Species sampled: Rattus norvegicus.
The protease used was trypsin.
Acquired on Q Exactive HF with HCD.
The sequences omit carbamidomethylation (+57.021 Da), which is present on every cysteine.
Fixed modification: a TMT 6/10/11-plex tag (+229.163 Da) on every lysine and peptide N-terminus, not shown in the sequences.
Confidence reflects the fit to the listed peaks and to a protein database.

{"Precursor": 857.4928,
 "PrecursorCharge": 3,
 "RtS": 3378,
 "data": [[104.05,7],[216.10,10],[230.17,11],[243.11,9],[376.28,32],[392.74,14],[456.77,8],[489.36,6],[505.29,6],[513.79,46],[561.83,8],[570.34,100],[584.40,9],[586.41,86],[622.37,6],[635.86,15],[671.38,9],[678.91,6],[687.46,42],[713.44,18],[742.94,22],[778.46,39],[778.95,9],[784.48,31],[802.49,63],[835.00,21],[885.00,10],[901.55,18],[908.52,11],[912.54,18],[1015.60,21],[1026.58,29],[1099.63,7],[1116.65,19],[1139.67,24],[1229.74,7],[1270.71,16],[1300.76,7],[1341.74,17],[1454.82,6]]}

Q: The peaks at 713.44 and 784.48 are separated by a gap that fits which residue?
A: Spacing 71.04 -> alanine (A), residue mass 71.04.

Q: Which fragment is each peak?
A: y1 +K at 376.28; y2 +L at 489.36; y3 +P at 586.41; y4 +T at 687.46; y5 +D at 802.49; y6 +V at 901.55; y7 +N at 1015.60; y8 +T at 1116.65; y9 +L at 1229.74; y10 +A at 1300.76; b3 +ILQ at 584.40; b4 +E at 713.44; b5 +A at 784.48; b6 +Q at 912.54; b7 +N at 1026.58; b8 +L at 1139.67; b9 +M at 1270.71; b10 +A at 1341.74; b11 +L at 1454.82; y5-H2O²⁺ at 392.74; y8-NH3 at 1099.63; y14-H2O²⁺ at 885.00; internal TN at 216.10; internal QN at 243.11; imm(M) at 104.05; whole tag at 230.17

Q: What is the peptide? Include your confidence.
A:
1. ILQEAQNLMALTNVDTPLK (confidence 99%)

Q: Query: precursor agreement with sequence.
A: Compared with the calculated m/z (857.4924), the error amounts to +0.4 ppm.

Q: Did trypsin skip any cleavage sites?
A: Missed cleavages: none.

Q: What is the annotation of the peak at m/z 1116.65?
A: The ion y8 accounts for m/z 1116.65: the last 8 residues (TNVDTPLK), charge 1+.

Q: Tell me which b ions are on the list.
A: b3, b4, b5, b6, b7, b8, b9, b10 and b11.